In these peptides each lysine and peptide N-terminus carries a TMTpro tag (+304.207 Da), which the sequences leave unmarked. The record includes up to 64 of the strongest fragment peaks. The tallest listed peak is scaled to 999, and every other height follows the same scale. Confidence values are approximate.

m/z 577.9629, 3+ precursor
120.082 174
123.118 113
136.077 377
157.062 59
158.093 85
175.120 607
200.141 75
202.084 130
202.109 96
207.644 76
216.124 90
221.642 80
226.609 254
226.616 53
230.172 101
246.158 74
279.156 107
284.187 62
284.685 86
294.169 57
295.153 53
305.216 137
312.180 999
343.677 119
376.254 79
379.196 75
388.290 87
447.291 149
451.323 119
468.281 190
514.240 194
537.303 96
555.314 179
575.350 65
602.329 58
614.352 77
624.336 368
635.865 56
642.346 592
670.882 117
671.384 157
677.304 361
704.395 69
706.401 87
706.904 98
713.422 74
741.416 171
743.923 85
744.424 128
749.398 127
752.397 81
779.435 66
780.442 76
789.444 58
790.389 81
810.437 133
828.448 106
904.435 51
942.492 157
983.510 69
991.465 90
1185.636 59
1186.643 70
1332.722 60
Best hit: YSSVSNIYSDHR, probability 99%
Elemental formula: C69[13C]7H115N19[15N]2O25 | Calculated mass: 1730.8549 Da | Precursor error: +6.9 ppm | Intensity explained: 59% | Backbone bonds with an ion: 10 of 11 | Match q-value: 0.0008 | Protein match: Protein bassoon (Bsn, O88737) | Protein positions: 2066-2077 | Taxon: Mus musculus
Fragment annotation: {"y1": 175.120, "y2": 312.180, "y4": 514.240, "y5": 677.304, "y6": 790.389, "y7": 904.435, "y8": 991.465, "b1": 468.281, "b2": 555.314, "b3": 642.346, "b4": 741.416, "b5": 828.448, "b6": 942.492, "y1-NH3": 158.093, "y2-H2O": 294.169, "y2-NH3": 295.153, "b2-H2O": 537.303, "b3-H2O": 624.336, "b5-H2O": 810.437, "a3": 614.352, "a4": 713.422, "internal SN": 202.084, "imm Y": 136.077, "tag ion": 305.216}

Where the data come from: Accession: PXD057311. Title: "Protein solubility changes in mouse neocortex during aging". The analysed material came from Mus musculus. Recorded for this sample: run type: fraction series; material: neocortex; fraction: basic pH fraction 64. Proteins were proteolysed with trypsin. Precursors were fragmented using HCD; instrument: Orbitrap Exploris 480.